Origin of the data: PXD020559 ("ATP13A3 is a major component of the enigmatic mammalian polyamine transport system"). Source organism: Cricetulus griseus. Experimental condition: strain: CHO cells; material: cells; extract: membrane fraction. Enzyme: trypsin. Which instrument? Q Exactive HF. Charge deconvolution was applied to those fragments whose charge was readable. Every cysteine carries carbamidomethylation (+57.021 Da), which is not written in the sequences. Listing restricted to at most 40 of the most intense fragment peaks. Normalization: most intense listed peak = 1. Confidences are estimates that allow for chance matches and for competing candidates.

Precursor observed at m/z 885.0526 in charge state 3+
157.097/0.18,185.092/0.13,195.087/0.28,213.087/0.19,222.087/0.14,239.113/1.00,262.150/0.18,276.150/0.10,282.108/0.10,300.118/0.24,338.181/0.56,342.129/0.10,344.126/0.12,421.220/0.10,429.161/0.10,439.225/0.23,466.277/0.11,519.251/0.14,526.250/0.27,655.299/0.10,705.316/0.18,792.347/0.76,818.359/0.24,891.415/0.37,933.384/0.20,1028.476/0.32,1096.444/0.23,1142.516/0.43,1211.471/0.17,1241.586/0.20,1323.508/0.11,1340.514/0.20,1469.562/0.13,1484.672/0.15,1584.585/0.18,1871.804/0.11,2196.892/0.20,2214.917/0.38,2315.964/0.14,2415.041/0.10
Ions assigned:
| m/z | ion |
|---|---|
| 239.11 | b2 |
| 792.35 | y7 |
| 338.18 | b3 |
| 1142.52 | y10 |
| 2214.92 | y19 |
| 891.42 | y8 |
| 1028.48 | y9 |
| 439.23 | b4 |
| 1241.59 | y11 |
| 2196.89 | y19-18 |
| 262.15 | y2 |
| 705.32 | y6 |
| 1484.67 | y13 |
| 2315.96 | y20 |
| 519.25 | y4 |
| 344.13 | internal PMD |
| 1871.80 | y16 |
| 2415.04 | y21 |
| 421.22 | b4-18 |
Interpretation: THVTPMDEEENEVNHVSGEQESR
How sure: 0.99
PTMs: none
Chemical formula: C106H165N33O45S
Explained intensity: 62%
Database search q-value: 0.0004
Neutral mass: 2652.136 Da
Stretches of unproven order: T1-H2, P5-D7, N11-E12, G18-E19, Q20-E21, S22-R23